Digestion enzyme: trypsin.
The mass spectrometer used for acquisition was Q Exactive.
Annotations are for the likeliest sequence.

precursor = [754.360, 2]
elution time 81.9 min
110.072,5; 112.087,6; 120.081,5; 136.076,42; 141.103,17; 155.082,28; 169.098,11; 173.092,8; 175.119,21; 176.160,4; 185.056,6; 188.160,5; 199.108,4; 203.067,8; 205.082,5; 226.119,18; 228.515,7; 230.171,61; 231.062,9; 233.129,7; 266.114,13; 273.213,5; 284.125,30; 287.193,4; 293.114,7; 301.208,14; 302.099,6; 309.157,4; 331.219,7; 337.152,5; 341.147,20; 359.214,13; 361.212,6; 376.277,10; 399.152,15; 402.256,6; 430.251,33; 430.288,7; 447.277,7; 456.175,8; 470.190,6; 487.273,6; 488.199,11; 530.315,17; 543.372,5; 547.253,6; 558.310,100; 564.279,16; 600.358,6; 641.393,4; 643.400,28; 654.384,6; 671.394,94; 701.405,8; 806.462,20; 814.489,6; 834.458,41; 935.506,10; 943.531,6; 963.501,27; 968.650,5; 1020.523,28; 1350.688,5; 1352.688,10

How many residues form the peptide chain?
It contains 12 residues.

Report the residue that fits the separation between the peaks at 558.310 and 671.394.
The interval measures 113.084 and matches leucine or isoleucine (L/I), residue mass 113.084.

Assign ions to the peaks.
205.082 [y2 +DA], 488.199 [y5 +PAD], 301.208 [b1 +[TMT6plex]-A], 430.251 [b2 +E], 558.310 [b3 +Q], 671.394 [b4 +L], 834.458 [b5 +Y], 963.501 [b6 +E], 1020.523 [b7 +G], 302.099 [y3-H2O], 470.190 [y5-H2O], 273.213 [a1], 402.256 [a2], 530.315 [a3], 643.400 [a4], 806.462 [a5], 935.506 [a6], 141.103 [int(PA-CO)], 155.082 [int(GP)], 169.098 [int(PA)], 203.067 [int(DD-CO)], 226.119 [int(GPA)], 231.062 [int(DD)], 266.114 [int(EGP-H2O)], 284.125 [int(EGP)], 293.114 [int(YE)], 341.147 [int(GPAD)], 399.152 [int(PADD)], 136.076 [imm. Y], 230.171 [tag ion]

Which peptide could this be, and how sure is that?
1. [TMT6plex]-AEQLYEGPADDA (confidence 0.99)

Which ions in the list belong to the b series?
b1, b2, b3, b4, b5, b6 and b7.

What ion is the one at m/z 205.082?
Peak at m/z 205.082, assigned y2: the last 2 residues (DA), charge 1+.